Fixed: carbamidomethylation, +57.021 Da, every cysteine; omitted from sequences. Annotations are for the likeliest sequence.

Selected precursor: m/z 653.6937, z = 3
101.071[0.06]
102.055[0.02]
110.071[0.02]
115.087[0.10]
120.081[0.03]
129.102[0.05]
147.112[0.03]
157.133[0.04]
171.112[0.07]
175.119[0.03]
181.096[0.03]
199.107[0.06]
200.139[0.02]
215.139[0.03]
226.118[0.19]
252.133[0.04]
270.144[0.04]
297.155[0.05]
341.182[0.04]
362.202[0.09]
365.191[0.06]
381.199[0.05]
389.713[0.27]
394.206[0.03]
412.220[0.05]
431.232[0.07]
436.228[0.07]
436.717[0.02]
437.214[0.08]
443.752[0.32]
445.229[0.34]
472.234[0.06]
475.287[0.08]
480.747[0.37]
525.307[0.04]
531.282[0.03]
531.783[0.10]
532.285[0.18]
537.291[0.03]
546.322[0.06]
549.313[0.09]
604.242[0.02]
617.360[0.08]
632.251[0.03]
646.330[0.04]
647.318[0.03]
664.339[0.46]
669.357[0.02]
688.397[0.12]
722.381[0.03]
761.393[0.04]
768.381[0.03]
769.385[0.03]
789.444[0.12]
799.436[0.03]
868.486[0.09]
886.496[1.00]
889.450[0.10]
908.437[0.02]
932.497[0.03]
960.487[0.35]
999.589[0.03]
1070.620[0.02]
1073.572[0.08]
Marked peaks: 101.071 = immonium Q; 110.071 = immonium H; 129.102 = y1-H2O; 147.112 = y1; 171.112 = int LG; 181.096 = int PT-H2O; 199.107 = int PT; 200.139 = a2; 226.118 = int PQ; 252.133 = int PTA-H2O; 270.144 = int PTA; 297.155 = int PQA; 341.182 = int PTAA; 362.202 = y4; 365.191 = b3; 381.199 = b7²⁺; 412.220 = int PTAAA; 436.228 = b4; 436.717 = b8-NH3²⁺; 437.214 = int HALD; 443.752 = y10²⁺; 445.229 = b8²⁺; 472.234 = b9-NH3²⁺; 475.287 = y5; 480.747 = b9²⁺; 532.285 = b5-NH3; 537.291 = b10²⁺; 546.322 = y6; 549.313 = b5; 617.360 = y7; 646.330 = b6-H2O; 647.318 = b6-NH3; 664.339 = b6; 688.397 = y8; 761.393 = b7; 789.444 = y9; 799.436 = b16²⁺; 868.486 = y10-H2O; 886.496 = y10; 889.450 = b8; 932.497 = a9; 960.487 = b9; 999.589 = y11; 1070.620 = y12; 1073.572 = b10
Possible identities:
1. NIHALDPQAIPTAAALGSAK [0.99]
PTMs: none | Calculated mass: 1958.0585 Da | Intensity explained: 84% | Bonds covered: 15 of 19 | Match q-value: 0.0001 | Order not fixed by the main ion series: N1-H3, G17-A19

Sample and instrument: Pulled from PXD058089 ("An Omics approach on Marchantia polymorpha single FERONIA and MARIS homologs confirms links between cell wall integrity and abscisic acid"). Source species: Marchantia polymorpha. Recorded for this sample: run type: fraction series; material: thallus with rhizoids; pooled conditions: Tak-1, Tak-2, Mpfer-1, Mpmri-1; extract: strong cation exchange fractionation; fraction: SCX fraction 7. The protease here was trypsin. Fragment spectra were generated by HCD and measured on Q Exactive Plus.